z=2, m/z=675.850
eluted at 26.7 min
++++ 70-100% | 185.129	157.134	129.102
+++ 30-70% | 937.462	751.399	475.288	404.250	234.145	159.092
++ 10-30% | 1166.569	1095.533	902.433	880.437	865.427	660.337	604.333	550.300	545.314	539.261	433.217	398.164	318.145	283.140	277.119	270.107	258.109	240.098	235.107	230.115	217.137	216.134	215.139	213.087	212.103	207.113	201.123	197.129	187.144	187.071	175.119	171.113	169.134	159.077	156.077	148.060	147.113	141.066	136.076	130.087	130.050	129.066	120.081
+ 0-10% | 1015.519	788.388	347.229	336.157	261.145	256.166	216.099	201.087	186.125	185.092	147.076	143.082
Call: IAAGTGEFEAGISK
How sure: firm, 99%
Modifications: none
Chemical formula: C59H95N15O21
Intensity explained: 62%
Backbone bonds with an ion: 11 of 13
Cleavage: one end was not made by the enzyme
Labelled peaks:
mz,ion
147.113,y1+
234.145,y2+
347.229,y3+
404.250,y4+
475.288,y5+
604.333,y6+
751.399,y7+
880.437,y8+
937.462,y9+
1095.533,y11+
1166.569,y12+
185.129,b2+
256.166,b3+
129.102,y1-H2O+
130.087,y1-NH3+
216.134,y2-H2O+
539.261,y11-H2O++
157.134,a2+
129.066,int(AG)
141.066,int(GT-H2O)
143.082,int(AA)
159.077,int(GT)
171.113,int(GI)
187.071,int(GE)
201.087,int(EA)
201.123,int(IS)
212.103,int(AGT-H2O)
216.099,int(GTG)
230.115,int(AGT)
240.098,int(EAG-H2O)
258.109,int(EAG)
277.119,int(EF)
120.081,immonium F

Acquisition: Sample conditions: organism: Alternaria alternata; material: resting conidia. The proteins were cleaved with trypsin. Mass spectrometer used: Q Exactive.